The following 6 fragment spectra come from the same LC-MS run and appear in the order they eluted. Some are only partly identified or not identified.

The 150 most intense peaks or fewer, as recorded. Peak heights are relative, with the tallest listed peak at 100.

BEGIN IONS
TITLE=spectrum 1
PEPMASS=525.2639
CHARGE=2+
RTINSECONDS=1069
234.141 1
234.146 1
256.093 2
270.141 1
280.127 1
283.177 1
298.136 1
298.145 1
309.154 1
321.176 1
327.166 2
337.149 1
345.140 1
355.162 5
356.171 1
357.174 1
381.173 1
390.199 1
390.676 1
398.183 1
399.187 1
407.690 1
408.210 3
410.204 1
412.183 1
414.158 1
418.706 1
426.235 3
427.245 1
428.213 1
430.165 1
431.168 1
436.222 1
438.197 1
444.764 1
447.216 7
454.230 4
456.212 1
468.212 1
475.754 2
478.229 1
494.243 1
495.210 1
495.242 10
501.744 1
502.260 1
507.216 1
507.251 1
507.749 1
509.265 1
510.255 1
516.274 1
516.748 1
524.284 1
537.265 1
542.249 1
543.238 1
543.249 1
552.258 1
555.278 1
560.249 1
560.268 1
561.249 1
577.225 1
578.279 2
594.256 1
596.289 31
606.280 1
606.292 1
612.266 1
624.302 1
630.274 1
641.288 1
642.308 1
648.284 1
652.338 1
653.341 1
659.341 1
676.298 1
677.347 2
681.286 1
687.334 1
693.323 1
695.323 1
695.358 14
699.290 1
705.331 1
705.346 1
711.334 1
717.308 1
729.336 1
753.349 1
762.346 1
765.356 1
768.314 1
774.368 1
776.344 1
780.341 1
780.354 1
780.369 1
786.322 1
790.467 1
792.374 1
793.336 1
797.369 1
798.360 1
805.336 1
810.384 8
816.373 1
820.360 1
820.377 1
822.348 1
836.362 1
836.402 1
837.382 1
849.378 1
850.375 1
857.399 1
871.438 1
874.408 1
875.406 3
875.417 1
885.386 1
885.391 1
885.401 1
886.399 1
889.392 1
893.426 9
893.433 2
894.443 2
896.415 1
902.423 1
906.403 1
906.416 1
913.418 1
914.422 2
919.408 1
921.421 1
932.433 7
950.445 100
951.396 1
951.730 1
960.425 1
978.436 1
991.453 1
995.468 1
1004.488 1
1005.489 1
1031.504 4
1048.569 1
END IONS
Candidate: VGT(-18.01)DVTSSSSK, 90%
Chemical formula: C42H72N12O19 | Precursor error: +9.1 ppm | Residues the ladder does not order: S10-K11
Fragment assignments: 234.146 -> y2+, 321.176 -> y3+, 408.210 -> y4+, 495.242 -> y5+, 596.289 -> y6+, 695.358 -> y7+, 810.384 -> y8+, 893.426 -> y9+, 447.216 -> y9++, 950.445 -> y10+, 355.162 -> b4+, 454.230 -> b5+, 555.278 -> b6+, 642.308 -> b7+, 729.336 -> b8+, 816.373 -> b9+, 390.199 -> y4-H2O+, 578.279 -> y6-H2O+, 677.347 -> y7-H2O+, 792.374 -> y8-H2O+, 875.406 -> y9-H2O+, 932.433 -> y10-H2O+, 337.149 -> b4-H2O+, 436.222 -> b5-H2O+, 537.265 -> b6-H2O+, 624.302 -> b7-H2O+, 711.334 -> b8-H2O+, 798.360 -> b9-H2O+, 885.401 -> b10-H2O+, 327.166 -> a4+, 426.235 -> a5+, 516.748 -> p-NH3++, 256.093 -> internal GT(-18.01)D, 399.187 -> internal T(-18.01)DVT, 886.399 -> b10-H2O+ 13C

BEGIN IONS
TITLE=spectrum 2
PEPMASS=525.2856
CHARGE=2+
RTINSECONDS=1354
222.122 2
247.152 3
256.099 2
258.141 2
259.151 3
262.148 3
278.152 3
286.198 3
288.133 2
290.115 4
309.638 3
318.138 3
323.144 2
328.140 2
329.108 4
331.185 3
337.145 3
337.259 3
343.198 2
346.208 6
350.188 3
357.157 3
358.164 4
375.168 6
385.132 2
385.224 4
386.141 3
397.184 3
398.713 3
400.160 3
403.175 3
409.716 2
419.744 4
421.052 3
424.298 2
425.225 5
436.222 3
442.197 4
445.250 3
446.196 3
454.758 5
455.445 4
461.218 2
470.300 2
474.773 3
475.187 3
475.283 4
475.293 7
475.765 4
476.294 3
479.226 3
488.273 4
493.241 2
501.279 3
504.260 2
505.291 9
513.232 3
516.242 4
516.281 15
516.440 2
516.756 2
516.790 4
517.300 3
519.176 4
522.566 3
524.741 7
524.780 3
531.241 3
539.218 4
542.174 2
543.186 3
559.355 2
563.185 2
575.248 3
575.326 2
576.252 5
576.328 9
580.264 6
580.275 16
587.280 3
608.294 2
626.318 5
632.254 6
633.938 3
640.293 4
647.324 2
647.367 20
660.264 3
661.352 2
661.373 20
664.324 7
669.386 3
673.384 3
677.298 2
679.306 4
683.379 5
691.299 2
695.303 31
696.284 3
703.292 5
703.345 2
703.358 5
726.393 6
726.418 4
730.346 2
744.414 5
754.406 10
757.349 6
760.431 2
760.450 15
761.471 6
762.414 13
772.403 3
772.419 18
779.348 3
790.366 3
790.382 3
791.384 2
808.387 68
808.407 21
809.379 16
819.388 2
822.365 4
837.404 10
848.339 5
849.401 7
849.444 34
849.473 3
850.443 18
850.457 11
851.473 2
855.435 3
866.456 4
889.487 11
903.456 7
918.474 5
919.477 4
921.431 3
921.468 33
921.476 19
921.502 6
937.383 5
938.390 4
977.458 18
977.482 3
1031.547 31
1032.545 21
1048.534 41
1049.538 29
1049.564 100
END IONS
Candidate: KLLDSGSAMK, 99%
Chemical formula: C44H80N12O15S | Precursor error: -1.9 ppm | Residues the ladder does not order: S7-A8
Fragment assignments: 278.152 -> y2+, 436.222 -> y4+, 493.241 -> y5+, 580.275 -> y6+, 695.303 -> y7+, 808.387 -> y8+, 921.468 -> y9+, 470.300 -> b4+, 772.419 -> b8+, 903.456 -> b9+, 677.298 -> y7-H2O+, 790.382 -> y8-H2O+, 337.259 -> b3-H2O+, 754.406 -> b8-H2O+, 516.281 -> p-H2O++, 1049.564 -> p+, 290.115 -> internal SAM, 791.384 -> y8-H2O+ 13C

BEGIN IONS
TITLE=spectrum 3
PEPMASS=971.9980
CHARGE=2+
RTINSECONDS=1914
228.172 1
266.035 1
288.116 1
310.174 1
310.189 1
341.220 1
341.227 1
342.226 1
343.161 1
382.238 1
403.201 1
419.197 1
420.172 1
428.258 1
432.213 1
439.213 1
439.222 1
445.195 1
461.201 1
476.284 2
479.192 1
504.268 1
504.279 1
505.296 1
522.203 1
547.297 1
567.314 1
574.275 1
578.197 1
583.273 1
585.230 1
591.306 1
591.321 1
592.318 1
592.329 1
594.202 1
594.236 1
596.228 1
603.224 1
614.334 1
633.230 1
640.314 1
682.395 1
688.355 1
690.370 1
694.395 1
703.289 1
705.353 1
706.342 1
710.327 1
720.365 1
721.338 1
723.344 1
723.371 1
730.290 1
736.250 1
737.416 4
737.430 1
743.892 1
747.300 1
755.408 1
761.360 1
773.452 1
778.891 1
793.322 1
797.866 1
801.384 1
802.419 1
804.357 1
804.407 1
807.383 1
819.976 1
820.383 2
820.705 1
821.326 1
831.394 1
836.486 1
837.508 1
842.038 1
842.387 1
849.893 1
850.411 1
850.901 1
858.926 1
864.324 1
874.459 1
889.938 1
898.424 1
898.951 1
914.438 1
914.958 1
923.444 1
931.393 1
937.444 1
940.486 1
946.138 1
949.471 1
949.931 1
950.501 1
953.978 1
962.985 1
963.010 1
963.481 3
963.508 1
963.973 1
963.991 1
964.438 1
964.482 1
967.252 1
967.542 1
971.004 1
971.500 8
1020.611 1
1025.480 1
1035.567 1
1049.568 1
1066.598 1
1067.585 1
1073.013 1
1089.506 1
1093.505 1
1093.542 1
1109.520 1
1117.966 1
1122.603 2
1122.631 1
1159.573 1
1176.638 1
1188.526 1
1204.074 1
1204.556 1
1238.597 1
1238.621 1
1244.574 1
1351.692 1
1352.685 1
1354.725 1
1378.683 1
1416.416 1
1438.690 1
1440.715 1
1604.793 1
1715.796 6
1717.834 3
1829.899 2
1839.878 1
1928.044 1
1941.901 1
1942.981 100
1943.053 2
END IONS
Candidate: IINYSNDGTQVGLKEYK via the M+1 peak, 85%
Chemical formula: C86H136N22O29 | Residues the ladder does not order: G8-Q10, G12-L13, Y16-K17
Fragment assignments: 310.174 -> y2+, 439.213 -> y3+, 567.314 -> y4+, 737.416 -> y6+, 836.486 -> y7+, 1122.603 -> y10+, 1351.692 -> y12+, 1438.690 -> y13+, 801.384 -> y14++, 1715.796 -> y15+, 914.958 -> y16++, 341.220 -> b3+, 504.279 -> b4+, 591.306 -> b5+, 705.353 -> b6+, 820.383 -> b7+, 849.893 -> y15-NH3++, 574.275 -> b5-NH3+, 1188.526 -> b11-NH3+, 1244.574 -> b12-H2O+, 743.892 -> b14-NH3++, 889.938 -> b16-NH3++, 476.284 -> a4+, 962.985 -> p-NH3++, 971.500 -> p++, 342.226 -> b3+ 13C, 963.481 -> p-NH3++ 13C, 963.991 -> p-NH3++ 13C2, 1352.685 -> y12+ 13C

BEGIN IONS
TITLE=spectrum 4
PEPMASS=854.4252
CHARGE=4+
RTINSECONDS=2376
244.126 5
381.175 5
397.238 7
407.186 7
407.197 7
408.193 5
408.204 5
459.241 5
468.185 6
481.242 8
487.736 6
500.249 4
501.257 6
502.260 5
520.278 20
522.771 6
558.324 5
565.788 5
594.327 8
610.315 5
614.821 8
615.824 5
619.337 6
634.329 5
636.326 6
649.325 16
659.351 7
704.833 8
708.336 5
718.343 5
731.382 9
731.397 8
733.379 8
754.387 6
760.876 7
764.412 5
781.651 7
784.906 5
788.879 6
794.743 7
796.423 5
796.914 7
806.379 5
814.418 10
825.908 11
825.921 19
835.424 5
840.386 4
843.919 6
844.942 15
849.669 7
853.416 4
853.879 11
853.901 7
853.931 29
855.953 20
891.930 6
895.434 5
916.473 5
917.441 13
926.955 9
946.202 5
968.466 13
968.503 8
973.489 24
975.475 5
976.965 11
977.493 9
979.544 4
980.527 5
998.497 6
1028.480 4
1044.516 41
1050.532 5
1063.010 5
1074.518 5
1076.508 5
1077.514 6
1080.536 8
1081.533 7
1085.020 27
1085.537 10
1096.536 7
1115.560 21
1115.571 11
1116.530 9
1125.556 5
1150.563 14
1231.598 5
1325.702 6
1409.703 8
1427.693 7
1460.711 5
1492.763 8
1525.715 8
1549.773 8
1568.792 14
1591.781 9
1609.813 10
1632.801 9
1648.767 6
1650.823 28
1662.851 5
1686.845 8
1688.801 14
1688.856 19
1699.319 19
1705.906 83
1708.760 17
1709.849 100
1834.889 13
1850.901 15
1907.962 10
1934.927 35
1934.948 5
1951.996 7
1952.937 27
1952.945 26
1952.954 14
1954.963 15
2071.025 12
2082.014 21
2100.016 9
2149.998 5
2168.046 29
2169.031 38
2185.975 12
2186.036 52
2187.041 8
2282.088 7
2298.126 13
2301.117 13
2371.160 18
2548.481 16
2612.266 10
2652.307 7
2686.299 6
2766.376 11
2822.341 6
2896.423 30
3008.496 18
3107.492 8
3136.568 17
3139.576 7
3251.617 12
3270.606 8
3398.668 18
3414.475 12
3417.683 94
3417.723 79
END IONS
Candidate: YDKIEN(+0.98)GVNTRPQATYTFSLAAGNAHIGNYK, 45%; or YDKIENGVNTRPQ(+0.98)ATYTFSLAAGNAHIGNYK, 40%; or YDKIENGVN(+0.98)TRPQATYTFSLAAGNAHIGNYK, 10%
Positional isomers that this scan does not fully resolve.
Fragment assignments under the best match: 481.242 -> y4+, 594.327 -> y5+, 731.382 -> y6+, 916.473 -> y8+, 973.489 -> y9+, 1044.516 -> y10+, 522.771 -> y10++, 1115.560 -> y11+, 614.821 -> y12++, 2766.376 -> y26+, 3008.496 -> y28+, 3136.568 -> y29+, 1568.792 -> y29++, 784.906 -> y29++++, 3251.617 -> y30+, 407.197 -> b3+, 520.278 -> b4+, 649.325 -> b5+, 1688.801 -> b15+, 1952.937 -> b17+, 976.965 -> b17++, 2100.016 -> b18+, 1150.563 -> b20++, 2371.160 -> b21+, 895.434 -> b25+++, 1709.849 -> y16-NH3+, 1834.889 -> b16-NH3+, 917.441 -> b16-H2O++, 1934.927 -> b17-H2O+, 968.466 -> b17-NH3++, 2082.014 -> b18-H2O+, 1085.020 -> b19-H2O++, 2282.088 -> b20-H2O+

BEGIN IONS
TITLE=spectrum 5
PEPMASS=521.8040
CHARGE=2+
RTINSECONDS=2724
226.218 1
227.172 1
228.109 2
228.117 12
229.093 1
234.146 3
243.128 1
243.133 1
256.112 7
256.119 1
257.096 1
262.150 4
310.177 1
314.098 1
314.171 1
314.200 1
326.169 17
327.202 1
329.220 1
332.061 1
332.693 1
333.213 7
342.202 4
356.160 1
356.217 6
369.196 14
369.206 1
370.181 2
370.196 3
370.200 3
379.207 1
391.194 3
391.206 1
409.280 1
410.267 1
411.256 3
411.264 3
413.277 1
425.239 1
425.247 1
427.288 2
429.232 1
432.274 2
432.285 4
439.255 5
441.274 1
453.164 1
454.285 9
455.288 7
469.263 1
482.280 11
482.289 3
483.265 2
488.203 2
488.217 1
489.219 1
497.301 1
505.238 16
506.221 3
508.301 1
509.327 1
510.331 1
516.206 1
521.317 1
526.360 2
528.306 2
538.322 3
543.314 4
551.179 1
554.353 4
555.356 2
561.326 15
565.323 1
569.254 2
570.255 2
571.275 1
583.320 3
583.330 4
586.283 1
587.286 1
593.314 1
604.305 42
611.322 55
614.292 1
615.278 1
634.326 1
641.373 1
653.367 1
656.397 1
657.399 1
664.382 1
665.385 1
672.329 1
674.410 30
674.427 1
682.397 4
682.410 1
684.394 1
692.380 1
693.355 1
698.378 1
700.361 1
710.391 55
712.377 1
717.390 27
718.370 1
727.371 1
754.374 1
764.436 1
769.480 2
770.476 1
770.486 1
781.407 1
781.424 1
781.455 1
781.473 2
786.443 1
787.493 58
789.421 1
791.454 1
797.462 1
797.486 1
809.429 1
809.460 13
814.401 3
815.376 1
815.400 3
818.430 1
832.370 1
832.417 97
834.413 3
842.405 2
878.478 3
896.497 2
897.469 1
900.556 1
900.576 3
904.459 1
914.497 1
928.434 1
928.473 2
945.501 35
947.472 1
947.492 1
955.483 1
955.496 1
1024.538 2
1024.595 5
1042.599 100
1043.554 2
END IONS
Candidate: unknown

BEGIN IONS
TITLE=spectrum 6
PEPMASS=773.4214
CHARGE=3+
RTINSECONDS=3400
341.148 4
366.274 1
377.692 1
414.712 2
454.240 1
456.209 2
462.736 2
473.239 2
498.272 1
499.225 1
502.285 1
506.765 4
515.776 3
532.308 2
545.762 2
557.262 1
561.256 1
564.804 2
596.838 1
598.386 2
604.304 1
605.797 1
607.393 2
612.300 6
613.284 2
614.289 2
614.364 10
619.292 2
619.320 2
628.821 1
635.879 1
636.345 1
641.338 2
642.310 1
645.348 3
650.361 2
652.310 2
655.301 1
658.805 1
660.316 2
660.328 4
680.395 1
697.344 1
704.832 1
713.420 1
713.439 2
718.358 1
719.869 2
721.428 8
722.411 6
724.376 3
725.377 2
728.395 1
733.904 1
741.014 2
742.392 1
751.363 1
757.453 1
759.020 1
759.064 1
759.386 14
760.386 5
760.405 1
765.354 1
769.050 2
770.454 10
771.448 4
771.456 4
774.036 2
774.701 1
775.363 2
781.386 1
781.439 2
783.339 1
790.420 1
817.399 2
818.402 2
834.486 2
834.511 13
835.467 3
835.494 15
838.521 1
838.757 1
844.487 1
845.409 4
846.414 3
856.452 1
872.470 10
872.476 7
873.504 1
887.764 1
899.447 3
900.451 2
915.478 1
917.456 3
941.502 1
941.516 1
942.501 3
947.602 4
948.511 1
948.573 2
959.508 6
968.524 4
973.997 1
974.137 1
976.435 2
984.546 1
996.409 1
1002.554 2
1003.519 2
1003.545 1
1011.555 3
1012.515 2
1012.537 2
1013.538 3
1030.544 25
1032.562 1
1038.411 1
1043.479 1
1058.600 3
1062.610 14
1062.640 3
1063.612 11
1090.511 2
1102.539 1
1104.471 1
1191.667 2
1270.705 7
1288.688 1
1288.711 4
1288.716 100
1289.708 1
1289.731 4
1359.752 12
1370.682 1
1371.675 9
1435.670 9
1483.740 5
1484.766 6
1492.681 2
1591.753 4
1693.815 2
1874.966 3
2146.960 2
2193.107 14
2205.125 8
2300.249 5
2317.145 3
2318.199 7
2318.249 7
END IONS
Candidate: SDTEKVVISAPQ(+0.98)DIINYVVVK, 98%
Chemical formula: C104H172N24O35 | Precursor error: +0.3 ppm | Residues the ladder does not order: S1-D2, T3-K5, V18-K21
Fragment assignments: 607.393 -> y5+, 721.428 -> y6+, 834.511 -> y7+, 947.602 -> y8+, 1062.610 -> y9+, 1191.667 -> y10+, 1288.716 -> y11+, 1359.752 -> y12+, 1058.600 -> y19++, 561.256 -> b5+, 660.316 -> b6+, 759.386 -> b7+, 872.470 -> b8+, 959.508 -> b9+, 1030.544 -> b10+, 515.776 -> b10++, 628.821 -> b12++, 1371.675 -> b13+, 1484.766 -> b14+, 856.452 -> b16++, 1874.966 -> b17+, 1270.705 -> y11-H2O+, 636.345 -> y11-NH3++, 771.448 -> y14-H2O++, 642.310 -> b6-H2O+, 941.502 -> b9-H2O+, 1012.537 -> b10-H2O+, 506.765 -> b10-H2O++, 790.420 -> b15-H2O++, 1002.554 -> a10+, 2318.249 -> p+, 760.386 -> b7+ 13C, 1063.612 -> y9+ 13C, 1289.731 -> y11+ 13C

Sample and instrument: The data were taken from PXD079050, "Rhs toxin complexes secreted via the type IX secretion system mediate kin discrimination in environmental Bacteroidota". The sample originates from Chryseobacterium nematophagum. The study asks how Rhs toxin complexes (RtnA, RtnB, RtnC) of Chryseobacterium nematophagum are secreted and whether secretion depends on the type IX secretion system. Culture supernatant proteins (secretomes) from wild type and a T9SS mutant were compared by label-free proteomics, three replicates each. Proteins were cut into peptides with trypsin. The instrument in this experiment was timsTOF HT.